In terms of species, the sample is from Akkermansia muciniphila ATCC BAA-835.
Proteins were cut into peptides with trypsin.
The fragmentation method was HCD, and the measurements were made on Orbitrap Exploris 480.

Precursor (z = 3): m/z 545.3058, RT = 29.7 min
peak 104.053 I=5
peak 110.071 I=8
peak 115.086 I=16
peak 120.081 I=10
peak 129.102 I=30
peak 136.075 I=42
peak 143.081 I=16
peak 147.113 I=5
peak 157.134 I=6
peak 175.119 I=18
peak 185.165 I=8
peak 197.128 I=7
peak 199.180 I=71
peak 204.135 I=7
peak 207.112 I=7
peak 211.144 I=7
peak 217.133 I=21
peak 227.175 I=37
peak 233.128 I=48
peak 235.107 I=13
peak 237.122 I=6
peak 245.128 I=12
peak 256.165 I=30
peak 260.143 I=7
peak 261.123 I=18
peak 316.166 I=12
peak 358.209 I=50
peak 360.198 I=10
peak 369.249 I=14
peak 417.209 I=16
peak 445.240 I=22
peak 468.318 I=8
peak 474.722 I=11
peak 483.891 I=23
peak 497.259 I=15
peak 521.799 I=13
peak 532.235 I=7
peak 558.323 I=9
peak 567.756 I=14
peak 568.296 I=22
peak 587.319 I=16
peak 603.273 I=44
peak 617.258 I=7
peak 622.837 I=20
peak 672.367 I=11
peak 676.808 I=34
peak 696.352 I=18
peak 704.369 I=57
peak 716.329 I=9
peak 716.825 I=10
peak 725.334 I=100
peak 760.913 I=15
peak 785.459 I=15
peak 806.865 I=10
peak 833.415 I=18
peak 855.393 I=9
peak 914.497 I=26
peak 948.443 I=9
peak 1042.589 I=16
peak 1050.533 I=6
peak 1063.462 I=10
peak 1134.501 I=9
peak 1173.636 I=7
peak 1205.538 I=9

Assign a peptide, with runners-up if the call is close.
{"ILYAMKELNLSPGGK": "99%"}

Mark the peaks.
199.18  a(2)
704.37  y(13)^2+
358.21  y(4)
136.08  imm. Y
227.18  b(2)
129.10  y(1)-18
914.50  y(9)
445.24  y(5)
622.84  y(12)^2+
587.32  y(11)^2+
1042.59  y(10)
760.91  y(14)^2+
785.46  y(8)
521.80  y(10)^2+
672.37  y(7)
558.32  y(6)
204.14  y(2)
1173.64  y(11)
147.11  y(1)
104.05  imm. M
Looks chimeric with: AALLVPYPFAADDHQAHNAR [z=4] - b(2) 143.08, y(1) 175.12, b(3) 256.17, y(3) 360.20, b(4) 369.25, b(5) 468.32, y(4) 497.26, y(5) 568.30, y(6) 696.35, y(7) 833.42, y(8) 948.44, y(9) 1063.46, y(10) 1134.50, y(11) 1205.54